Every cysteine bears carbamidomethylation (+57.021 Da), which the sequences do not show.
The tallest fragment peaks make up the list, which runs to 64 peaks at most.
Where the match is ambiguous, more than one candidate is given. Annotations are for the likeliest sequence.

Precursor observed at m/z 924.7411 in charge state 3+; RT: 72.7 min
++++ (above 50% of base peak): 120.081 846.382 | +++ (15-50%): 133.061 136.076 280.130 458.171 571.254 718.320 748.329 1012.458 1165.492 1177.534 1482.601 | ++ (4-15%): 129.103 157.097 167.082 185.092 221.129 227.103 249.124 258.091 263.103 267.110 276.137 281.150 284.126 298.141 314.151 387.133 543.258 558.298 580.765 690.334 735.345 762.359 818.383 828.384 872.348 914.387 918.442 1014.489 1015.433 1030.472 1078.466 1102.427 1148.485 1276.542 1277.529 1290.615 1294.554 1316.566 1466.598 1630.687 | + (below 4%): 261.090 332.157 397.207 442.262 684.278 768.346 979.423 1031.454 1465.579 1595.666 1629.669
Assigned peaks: y1 +N 133.06; y2 +F 280.13; y6 748.33; y8 +GI 918.44; y9 +C 1078.47; y10 +S 1165.49; y11 +E 1294.55; y13 +GM 1482.60; y14 +L 1595.67; b2 +CP 258.09; b3 +E 387.13; b4 +A 458.17; b5 +L 571.25; b6 +F 718.32; b7 +Q 846.38; b9 +PS 1030.47; b10 +F 1177.53; b11 +L 1290.62; y2-NH3 263.10; y10-NH3 1148.49; y11-H2O 1276.54; y11-NH3 1277.53; y13-NH3 1465.58; b7-H2O 828.38; b9-H2O 1012.46; a5 543.26; a7 818.38; int. PS-CO 157.10; int. PS-H2O 167.08; int. PS 185.09; int. TF-CO 221.13; int. PE 227.10; int. TF 249.12; int. ME 261.09; int. HE 267.11; int. FQ 276.14; int. PEA 298.14; F immonium 120.08
Candidate: CPEALFQPSFLGMESCGIHETTFN - 0.99
Modifications: only the fixed ones | Chemical formula: C121H178N30O39S3 | Calculated monoisotopic mass: 2771.2030 Da | Mass error: -0.5 ppm | Observed mass: 2771.201 Da | Cleavage: one end was not made by the enzyme | Order taken from the database: C1-P2, P8-S9, G12-M13, G17-I18, H19-T22

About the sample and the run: Taxon: Homo sapiens. FFPE kidney sections; glomeruli laser-microdissected, heat-extracted in Tris/zwittergent, reduced (TCEP), alkylated, trypsin/LysC digested; nanoLC C18 80-min gradient, DDA on Orbitrap Exploris 480 or Q Exactive HF. Sample details: material: laser-microdissected glomeruli (FFPE kidney biopsy). Proteins were cut into peptides with trypsin.